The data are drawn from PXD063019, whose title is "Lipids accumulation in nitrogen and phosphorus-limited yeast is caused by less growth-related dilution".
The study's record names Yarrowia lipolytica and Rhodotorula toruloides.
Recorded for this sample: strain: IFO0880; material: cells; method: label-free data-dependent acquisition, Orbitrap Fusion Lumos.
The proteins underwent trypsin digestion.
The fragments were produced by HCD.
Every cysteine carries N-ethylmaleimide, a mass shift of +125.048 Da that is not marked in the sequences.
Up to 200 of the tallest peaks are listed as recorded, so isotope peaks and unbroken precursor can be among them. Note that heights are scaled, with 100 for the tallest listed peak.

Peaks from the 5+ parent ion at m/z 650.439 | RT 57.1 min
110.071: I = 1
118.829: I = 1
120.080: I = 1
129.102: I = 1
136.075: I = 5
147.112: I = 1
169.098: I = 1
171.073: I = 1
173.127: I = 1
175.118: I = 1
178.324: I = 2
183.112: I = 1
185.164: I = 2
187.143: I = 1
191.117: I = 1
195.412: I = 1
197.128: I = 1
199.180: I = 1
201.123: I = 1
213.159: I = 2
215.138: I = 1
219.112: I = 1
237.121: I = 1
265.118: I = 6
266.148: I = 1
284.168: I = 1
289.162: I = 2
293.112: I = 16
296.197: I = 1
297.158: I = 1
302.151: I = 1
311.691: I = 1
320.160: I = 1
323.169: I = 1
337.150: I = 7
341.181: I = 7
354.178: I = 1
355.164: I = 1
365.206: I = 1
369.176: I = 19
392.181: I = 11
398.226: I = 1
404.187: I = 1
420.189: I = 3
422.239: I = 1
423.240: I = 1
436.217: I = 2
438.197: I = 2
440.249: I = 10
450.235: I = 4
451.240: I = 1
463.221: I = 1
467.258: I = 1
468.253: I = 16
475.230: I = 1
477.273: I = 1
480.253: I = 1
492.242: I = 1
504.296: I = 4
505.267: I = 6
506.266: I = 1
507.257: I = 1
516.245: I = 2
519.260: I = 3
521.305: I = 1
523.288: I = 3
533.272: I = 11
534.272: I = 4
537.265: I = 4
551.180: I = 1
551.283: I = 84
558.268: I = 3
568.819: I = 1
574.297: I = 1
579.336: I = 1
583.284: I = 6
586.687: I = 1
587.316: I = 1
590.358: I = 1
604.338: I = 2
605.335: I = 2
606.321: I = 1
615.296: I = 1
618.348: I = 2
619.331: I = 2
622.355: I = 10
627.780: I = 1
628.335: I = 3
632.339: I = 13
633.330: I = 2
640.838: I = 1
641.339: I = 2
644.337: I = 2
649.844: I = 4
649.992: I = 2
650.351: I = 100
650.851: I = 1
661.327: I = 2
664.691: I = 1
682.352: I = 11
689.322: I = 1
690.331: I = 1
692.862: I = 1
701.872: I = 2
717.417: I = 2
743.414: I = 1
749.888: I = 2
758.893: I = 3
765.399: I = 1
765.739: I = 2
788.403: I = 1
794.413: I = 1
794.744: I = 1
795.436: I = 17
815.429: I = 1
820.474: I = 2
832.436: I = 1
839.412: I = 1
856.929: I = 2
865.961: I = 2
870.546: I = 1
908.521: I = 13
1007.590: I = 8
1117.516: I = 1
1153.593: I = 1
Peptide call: no peptide assigned
Neutral mass: 3247.159 Da